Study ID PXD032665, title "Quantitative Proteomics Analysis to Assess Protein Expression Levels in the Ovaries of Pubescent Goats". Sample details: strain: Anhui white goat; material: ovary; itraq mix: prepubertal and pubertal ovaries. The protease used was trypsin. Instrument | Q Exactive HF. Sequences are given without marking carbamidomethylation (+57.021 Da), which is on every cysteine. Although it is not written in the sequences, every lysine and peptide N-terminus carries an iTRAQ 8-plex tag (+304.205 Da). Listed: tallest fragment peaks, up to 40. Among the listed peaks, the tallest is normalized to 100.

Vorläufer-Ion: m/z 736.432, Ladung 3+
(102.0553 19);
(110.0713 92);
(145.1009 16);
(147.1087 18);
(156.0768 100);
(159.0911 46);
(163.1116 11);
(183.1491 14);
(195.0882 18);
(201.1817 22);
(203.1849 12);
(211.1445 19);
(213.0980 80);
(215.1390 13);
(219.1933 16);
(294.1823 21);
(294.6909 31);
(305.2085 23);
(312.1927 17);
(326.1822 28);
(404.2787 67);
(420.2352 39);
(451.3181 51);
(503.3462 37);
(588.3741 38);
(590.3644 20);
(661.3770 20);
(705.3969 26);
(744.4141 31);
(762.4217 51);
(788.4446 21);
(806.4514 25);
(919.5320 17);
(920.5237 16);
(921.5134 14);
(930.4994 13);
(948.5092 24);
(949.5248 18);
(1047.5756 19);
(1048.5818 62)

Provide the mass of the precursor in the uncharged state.
Neutral mass = 3 × (m/z − 1.00728) = 2206.274 Da.

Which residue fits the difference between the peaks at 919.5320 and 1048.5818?
The gap comes to 129.0498. The residue that fits is glutamate (E), residue mass 129.0426.

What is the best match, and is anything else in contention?
VVSN[+0.9840]TIEPLTLFHK (prob. 95%)

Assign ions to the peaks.
ion	m/z
imm. E	102.0553
imm. H	110.0713
int PLT-H2O	294.1823
y2++	294.6909
intact tag	305.2085
int PLT	312.1927
b1	404.2787
y1	451.3181
b2	503.3462
y2	588.3741
b5-H2O	788.4446
b5	806.4514
b6	919.5320
b7	1048.5818

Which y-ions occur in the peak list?
y1 and y2.

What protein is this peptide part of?
Microtubule associated protein 1A (MAP1A, A0A452EVM6), residues 417 to 430 (not unique: other genes encoding it, 1).